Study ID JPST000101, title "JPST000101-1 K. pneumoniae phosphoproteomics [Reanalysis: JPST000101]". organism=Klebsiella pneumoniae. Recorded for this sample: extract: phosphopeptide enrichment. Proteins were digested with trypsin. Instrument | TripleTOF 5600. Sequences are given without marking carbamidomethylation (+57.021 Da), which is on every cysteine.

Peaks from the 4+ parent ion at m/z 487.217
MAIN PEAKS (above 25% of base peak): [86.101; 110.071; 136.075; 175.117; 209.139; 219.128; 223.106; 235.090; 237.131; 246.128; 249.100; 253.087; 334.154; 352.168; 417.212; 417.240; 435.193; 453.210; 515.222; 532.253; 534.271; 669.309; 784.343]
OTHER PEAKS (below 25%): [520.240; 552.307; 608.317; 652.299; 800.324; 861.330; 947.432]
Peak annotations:
immonium H 110.071
immonium Y 136.075
y(1) 175.117
a(2) 209.139
b(2)-H2O 219.128
b(2) 237.131
b(3)-H2O 334.154
b(3) 352.168
b(4)-H2O 435.193
b(4) 453.210
y(4)-NH3 515.222
y(4) 532.253
b(5)-H2O 534.271
y(5) 669.309
y(6) 784.343
Proposed peptides:
- HVDTVCISSYDHDNQR	0.90
PTMs: only the fixed ones
Cleavages seen: 7 of 15
Neutral mass: 1944.839 Da
Residues whose order the peaks leave open: H1-V2, V5-Y10, D13-Q15